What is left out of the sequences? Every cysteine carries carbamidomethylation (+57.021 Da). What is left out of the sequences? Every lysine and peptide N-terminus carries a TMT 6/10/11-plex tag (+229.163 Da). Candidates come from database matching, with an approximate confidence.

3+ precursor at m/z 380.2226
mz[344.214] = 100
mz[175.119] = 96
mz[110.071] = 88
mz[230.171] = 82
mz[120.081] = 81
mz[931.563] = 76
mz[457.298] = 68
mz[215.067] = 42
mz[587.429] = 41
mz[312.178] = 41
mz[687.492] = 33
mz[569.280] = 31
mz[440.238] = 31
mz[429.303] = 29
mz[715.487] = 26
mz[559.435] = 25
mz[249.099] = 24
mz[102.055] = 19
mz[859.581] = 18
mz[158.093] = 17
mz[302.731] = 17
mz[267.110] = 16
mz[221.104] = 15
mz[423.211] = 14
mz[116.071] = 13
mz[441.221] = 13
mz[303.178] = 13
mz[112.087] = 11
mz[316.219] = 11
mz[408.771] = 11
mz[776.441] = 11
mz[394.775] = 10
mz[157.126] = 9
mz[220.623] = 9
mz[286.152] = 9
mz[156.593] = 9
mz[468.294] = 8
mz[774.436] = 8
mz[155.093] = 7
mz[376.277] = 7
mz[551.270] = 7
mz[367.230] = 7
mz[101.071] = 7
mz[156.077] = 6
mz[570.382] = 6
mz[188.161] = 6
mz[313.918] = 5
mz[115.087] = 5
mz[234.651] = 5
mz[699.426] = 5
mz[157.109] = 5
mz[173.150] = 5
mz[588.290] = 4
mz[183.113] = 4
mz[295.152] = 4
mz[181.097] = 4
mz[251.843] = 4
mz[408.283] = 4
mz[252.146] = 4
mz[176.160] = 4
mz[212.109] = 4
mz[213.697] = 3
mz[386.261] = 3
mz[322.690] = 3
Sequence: NLLEHQR (more likely than not); or NLIEHQR (less likely)
Labelled peaks, taking the likeliest candidate: 175.119 = y(1), 303.178 = y(2), 440.238 = y(3), 220.623 = y(3)^2+, 569.280 = y(4), 344.214 = b(1), 457.298 = b(2), 570.382 = b(3), 699.426 = b(4), 157.109 = y(1)-18, 158.093 = y(1)-17, 286.152 = y(2)-17, 423.211 = y(3)-17, 212.109 = y(3)-17^2+, 551.270 = y(4)-18, 316.219 = a(1), 429.303 = a(2), 249.099 = internal EH-18, 267.110 = internal EH, 101.071 = imm Q, 102.055 = imm E, 110.071 = imm H, 112.087 = imm R-17, 230.171 = cleaved tag

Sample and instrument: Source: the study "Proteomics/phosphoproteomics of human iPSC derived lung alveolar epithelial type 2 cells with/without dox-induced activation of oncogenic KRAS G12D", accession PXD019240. The sample analysed here came from Homo sapiens. Conditions of this sample: strain: iPSC line with NKX2-1 GFP and SFTPC tdTomato reporters; material: iPSC-derived alveolar epithelial type 2 cells; genotype: doxycycline-inducible KRAS G12D in AAVS1; extract: whole proteome; tmt mix: doxycycline vs vehicle. Protease: trypsin. The spectra were recorded on Q Exactive HF-X. Note that fragments of known charge are reported as if singly charged.